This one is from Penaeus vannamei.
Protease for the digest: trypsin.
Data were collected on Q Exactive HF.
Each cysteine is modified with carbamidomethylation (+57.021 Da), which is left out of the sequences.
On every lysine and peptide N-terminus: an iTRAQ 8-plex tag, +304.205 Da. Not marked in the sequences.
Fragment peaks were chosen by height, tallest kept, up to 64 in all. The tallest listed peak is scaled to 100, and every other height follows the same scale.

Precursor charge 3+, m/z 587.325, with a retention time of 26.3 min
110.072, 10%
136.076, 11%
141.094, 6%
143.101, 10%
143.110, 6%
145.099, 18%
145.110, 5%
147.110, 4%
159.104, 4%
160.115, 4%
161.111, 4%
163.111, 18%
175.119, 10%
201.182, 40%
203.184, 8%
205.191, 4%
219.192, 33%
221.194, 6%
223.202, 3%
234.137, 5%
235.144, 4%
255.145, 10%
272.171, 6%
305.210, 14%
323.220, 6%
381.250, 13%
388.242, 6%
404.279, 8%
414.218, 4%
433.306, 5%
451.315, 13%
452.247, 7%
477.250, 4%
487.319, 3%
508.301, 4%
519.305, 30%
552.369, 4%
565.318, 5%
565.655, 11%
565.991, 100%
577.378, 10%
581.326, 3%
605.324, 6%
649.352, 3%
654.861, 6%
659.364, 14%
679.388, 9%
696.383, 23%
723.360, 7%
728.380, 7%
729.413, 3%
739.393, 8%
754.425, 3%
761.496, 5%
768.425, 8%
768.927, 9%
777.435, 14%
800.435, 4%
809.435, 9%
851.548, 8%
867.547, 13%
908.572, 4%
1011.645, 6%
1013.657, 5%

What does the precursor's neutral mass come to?
1758.953 Da; that is (m/z − 1.00728) times 3.

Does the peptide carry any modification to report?
Yes, the peptide is modified: oxidation on M1.

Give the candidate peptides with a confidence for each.
M(ox)VGDFEGKPR (confidence 0.99)

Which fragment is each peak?
175.12 (y1) | 272.17 (y2) | 761.50 (y4) | 381.25 (y4(2+)) | 519.31 (y6(2+)) | 605.32 (y8(2+)) | 654.86 (y9(2+)) | 452.25 (b1) | 723.36 (b4) | 255.15 (y2-NH3) | 487.32 (b2-CH4SO) | 659.36 (b4-CH4SO) | 565.99 (p-CH4SO(3+)) | 581.33 (p-H2O(3+)) | 305.21 (whole tag)

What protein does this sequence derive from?
Titin (C7M84_010820, A0A3R7NZ48), residues 1478 to 1487 (not unique: other genes encoding it, 2).

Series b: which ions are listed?
b1 and b4.

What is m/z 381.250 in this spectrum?
What appears at m/z 381.250 is y4(2+), namely the last 4 residues (GKPR), charge 2+.

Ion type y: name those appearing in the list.
y1, y2, y4, y6, y8 and y9.